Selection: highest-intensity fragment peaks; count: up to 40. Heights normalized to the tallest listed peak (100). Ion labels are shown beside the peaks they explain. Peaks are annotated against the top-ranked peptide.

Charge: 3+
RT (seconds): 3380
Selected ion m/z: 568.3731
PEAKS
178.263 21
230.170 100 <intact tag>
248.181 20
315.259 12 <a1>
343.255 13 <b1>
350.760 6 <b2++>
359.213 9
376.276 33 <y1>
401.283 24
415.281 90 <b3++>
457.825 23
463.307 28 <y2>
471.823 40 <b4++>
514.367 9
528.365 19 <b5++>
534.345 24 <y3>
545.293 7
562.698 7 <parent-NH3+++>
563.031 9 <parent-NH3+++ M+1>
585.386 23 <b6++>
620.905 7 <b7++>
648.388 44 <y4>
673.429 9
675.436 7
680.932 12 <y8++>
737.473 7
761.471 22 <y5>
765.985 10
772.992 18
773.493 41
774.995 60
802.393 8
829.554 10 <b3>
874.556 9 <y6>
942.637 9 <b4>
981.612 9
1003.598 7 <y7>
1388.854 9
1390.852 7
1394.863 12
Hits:
- [+229.1629]-IK[+229.1629]EIINASK[+229.1629] - 0.99
Modifications: a TMT 6/10/11-plex tag on the N-terminus, a TMT 6/10/11-plex tag on K2 and a TMT 6/10/11-plex tag on K9; Theoretical neutral mass: 1702.0961 Da; Precursor mass error: +0.8 ppm; Explained intensity: 63%; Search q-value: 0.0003; Stretches of unproven order: none

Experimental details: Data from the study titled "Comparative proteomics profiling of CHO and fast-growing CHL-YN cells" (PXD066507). The sample comes from Cricetulus griseus. The sample: tmt channels: CHO-K1-IgG cells, CHL-YN-IgG cells, lung tissue (triplicates); fraction: 23. enzyme=trypsin. Instrument and fragmentation method: Orbitrap Fusion Lumos, HCD.